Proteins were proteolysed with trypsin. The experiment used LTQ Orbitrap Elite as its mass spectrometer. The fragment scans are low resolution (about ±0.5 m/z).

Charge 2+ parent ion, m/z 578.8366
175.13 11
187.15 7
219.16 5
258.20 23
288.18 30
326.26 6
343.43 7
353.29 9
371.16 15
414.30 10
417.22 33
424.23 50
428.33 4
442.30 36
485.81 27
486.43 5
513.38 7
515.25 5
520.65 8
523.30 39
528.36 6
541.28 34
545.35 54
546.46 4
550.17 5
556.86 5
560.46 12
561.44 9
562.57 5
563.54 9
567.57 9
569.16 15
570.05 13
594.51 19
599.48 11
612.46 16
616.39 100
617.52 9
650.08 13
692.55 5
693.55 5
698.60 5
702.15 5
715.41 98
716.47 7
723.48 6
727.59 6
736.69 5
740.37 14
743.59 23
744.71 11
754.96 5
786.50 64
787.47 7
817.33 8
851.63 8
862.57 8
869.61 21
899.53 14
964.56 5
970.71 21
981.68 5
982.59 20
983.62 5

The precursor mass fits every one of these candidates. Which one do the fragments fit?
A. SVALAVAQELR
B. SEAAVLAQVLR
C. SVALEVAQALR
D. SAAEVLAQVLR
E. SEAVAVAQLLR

SVALAVAQELR, listed as A. The number of matched b and y ions is 19 for A, 5 for B, 12 for C, 5 for D and 5 for E.

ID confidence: 99%
What each peak is:
  175.13 y_1
  187.15 b_2
  258.20 b_3
  288.18 y_2
  353.29 b_4-H2O
  371.16 b_4
  414.30 a_5
  417.22 y_3
  424.23 b_5-H2O
  442.30 b_5
  485.81 y_9(2+)
  513.38 a_6
  523.30 b_6-H2O
  528.36 y_4-NH3
  541.28 b_6
  545.35 y_4
  546.46 y_4+i
  612.46 b_7
  616.39 y_5
  617.52 y_5+i
  715.41 y_6
  716.47 y_6+i
  723.48 b_8-NH3
  740.37 b_8
  786.50 y_7
  787.47 y_7+i
  851.63 b_9-H2O
  869.61 b_9
  899.53 y_8
  964.56 b_10-H2O
  970.71 y_9
  982.59 b_10
  983.62 b_10+i